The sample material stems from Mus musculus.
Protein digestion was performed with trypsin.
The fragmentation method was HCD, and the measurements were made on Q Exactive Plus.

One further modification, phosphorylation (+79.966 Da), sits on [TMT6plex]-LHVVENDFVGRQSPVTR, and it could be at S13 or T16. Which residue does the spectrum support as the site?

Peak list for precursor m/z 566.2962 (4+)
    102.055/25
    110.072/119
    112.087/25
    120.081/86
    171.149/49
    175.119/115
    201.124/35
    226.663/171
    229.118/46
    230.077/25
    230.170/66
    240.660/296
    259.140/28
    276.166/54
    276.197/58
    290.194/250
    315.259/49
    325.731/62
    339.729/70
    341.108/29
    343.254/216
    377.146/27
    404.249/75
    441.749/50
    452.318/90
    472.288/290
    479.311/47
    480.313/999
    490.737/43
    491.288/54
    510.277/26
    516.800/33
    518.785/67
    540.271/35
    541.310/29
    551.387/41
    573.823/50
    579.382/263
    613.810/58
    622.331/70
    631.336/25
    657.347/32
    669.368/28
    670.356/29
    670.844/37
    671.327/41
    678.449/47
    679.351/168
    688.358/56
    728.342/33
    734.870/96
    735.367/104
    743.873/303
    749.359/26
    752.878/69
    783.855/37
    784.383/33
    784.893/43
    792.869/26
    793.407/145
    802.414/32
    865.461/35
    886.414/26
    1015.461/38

A fit to y2 at 276.166 and y4 at 472.288 is obtained with S13 and not with T16. Result: site S13, [TMT6plex]-LHVVENDFVGRQS[Phospho]PVTR.

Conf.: 0.99
Ion assignments:
b2: 480.313
y13-H3PO4++: 743.873
b2++: 240.660
y4: 472.288
b3: 579.382
b3++: 290.194
b1: 343.254
y12-H3PO4++: 679.351
y14-H3PO4++: 793.407
imm. H: 110.072
y1: 175.119
a2: 452.318
imm. F: 120.081
b5++: 404.249
b4++: 339.729
y11-H3PO4++: 622.331
b7++: 518.785
tag ion: 230.170
y10++: 613.810
y2: 276.166
y9-H3PO4++: 491.288
y8-H3PO4++: 441.749
a1: 315.259
b4: 678.449
internal VE: 229.118
y8++: 490.737
a3: 551.387
y13-H2O++: 783.855
y9++: 540.271
internal VT: 201.124
y12++: 728.342
y5-H3PO4: 541.310
y6-H3PO4: 669.368
y2-NH3: 259.140
internal NDF: 377.146
b7-NH3++: 510.277
y13++: 792.869
imm. E: 102.055
imm. R-NH3: 112.087
internal ND: 230.077